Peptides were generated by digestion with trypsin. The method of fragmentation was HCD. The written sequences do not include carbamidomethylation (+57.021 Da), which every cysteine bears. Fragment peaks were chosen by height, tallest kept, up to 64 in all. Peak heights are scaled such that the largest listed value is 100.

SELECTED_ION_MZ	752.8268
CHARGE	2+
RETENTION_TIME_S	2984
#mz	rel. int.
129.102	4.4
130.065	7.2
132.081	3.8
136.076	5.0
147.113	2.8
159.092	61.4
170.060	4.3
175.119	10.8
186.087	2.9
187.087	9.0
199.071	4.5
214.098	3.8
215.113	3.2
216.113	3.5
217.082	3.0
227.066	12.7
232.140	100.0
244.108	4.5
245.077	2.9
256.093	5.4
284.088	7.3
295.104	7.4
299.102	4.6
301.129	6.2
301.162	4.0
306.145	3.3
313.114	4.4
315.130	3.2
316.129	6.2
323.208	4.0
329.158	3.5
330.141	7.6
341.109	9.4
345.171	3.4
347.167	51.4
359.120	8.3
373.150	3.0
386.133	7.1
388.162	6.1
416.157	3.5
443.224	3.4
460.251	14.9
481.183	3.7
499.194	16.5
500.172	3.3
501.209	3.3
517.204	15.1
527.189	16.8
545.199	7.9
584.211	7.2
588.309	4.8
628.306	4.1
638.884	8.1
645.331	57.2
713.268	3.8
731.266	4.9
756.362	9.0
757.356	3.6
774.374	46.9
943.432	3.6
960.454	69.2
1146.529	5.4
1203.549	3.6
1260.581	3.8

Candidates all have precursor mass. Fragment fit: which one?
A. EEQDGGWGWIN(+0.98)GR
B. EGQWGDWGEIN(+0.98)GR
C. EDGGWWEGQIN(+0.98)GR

Pick C, EDGGWWEGQIN(+0.98)GR. Compare the matched b and y ions: 4 for A, 6 for B and 14 for C.

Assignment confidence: firm, 99%
Annotation:
  175.12 y1
  232.14 y2
  347.17 y3
  460.25 y4
  588.31 y5
  645.33 y6
  774.37 y7
  960.45 y8
  1146.53 y9
  1203.55 y10
  1260.58 y11
  245.08 b2
  359.12 b4
  545.20 b5
  215.11 y2-NH3
  329.16 y3-H2O
  330.14 y3-NH3
  443.22 y4-NH3
  628.31 y6-NH3
  756.36 y7-H2O
  943.43 y8-NH3
  227.07 b2-H2O
  284.09 b3-H2O
  341.11 b4-H2O
  527.19 b5-H2O
  713.27 b6-H2O
  217.08 a2
  517.20 a5
  186.09 int GQ
  216.11 int GW-CO
  244.11 int GW
  301.13 int GGW
  315.13 int EGQ
  316.13 int WE
  373.15 int WEG
  416.16 int DGGW
  501.21 int WEGQ
  159.09 imm W